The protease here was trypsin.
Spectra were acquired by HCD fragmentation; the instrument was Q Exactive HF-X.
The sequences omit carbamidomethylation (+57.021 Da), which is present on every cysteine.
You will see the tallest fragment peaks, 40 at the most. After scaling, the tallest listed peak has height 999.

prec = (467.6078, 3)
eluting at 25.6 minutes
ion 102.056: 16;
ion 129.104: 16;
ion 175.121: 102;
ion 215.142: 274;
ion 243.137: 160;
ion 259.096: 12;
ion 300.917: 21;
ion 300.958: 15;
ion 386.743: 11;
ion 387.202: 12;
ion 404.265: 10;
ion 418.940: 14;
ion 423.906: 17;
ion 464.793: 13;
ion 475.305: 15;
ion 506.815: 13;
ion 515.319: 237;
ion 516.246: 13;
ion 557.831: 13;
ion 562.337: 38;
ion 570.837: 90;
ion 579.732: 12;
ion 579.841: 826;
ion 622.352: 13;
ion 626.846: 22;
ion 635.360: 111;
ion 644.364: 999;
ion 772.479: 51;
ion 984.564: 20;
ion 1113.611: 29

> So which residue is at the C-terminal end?
Arginine, symbol R.

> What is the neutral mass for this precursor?
Subtract 1.00728 from the m/z and multiply the result by 3: 1399.802 Da.

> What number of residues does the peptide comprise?
The peptide has 12 residues.

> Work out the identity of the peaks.
175.121 y1 +R, 404.265 y3 +TK, 475.305 y4 +A, 562.337 y5 +S, 772.479 y7 +PL, 386.743 y7 2+, 464.793 y8 2+ +R, 515.319 y9 2+ +T, 579.841 y10 2+ +E, 644.364 y11 2+ +E, 243.137 b2 +IE, 570.837 y10-H2O 2+, 635.360 y11-H2O 2+, 215.142 a2, 259.096 int. EE, 387.202 int. ETR, 516.246 int. EETR, 102.056 imm(E)

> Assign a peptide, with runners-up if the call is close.
IEETRPLSATKR (0.99)

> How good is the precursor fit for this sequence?
Taking 467.6001 as the calculated m/z, the error equals +16.6 ppm.

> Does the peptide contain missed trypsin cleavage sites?
1 found, after K11.

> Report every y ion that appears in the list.
y1, y3, y4, y5, y7, y8, y9, y10 and y11.

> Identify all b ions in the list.
b2.